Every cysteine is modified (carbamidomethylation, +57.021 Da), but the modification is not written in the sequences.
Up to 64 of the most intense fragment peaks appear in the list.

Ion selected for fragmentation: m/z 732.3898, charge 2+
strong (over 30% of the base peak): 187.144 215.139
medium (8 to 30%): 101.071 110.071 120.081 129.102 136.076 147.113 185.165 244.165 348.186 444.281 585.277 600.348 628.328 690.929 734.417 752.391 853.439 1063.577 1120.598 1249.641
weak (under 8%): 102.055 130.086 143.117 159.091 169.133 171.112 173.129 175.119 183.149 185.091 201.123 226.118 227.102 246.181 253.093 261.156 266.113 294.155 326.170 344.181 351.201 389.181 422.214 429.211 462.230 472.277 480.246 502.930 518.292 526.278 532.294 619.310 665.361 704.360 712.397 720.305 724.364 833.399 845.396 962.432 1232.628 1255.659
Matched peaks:
y1 +K	147.113
y2 +N	261.156
y3 +S	348.186
y5 +GL	518.292
y6 +F	665.361
y7 +S	752.391
y8 +T	853.439
y10 +PL	1063.577
y10++	532.294
y11 +G	1120.598
y12 +E	1249.641
b2 +TI	215.139
b3 +E	344.181
y1-H2O	129.102
y1-NH3	130.086
b3-H2O	326.170
b5-H2O	480.246
a2	187.144
internal GL-CO	143.117
internal GL	171.112
internal LS-CO	173.129
internal LS	201.123
imm. E	102.055
imm. F	120.081
Top hit: TIEGPLTSFGLSNK [very strong]
Modifications: none
Elemental formula: C65H106N16O22
Theoretical neutral mass: 1462.7668 Da
Explained intensity: 56%
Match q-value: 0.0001
Source protein: Apolipoprotein B-100 (APOB, P04114)
Location: 2949-2962
Organism: Homo sapiens
Neutral mass: 1462.765 Da
Cleavage: one end was not made by the enzyme

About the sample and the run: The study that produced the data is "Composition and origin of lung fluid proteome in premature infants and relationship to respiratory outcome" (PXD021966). The sample was sourced from Homo sapiens. Global proteomics of tracheal aspirate and plasma from intubated extremely premature infants with lung injury, to find the composition and origin of lung fluid proteins and candidate biomarkers of later respiratory outcome. This deposit contains tracheal aspirate and plasma runs from different infants. Enzyme used for proteolysis: trypsin. Precursors were fragmented using HCD; instrument: Q Exactive.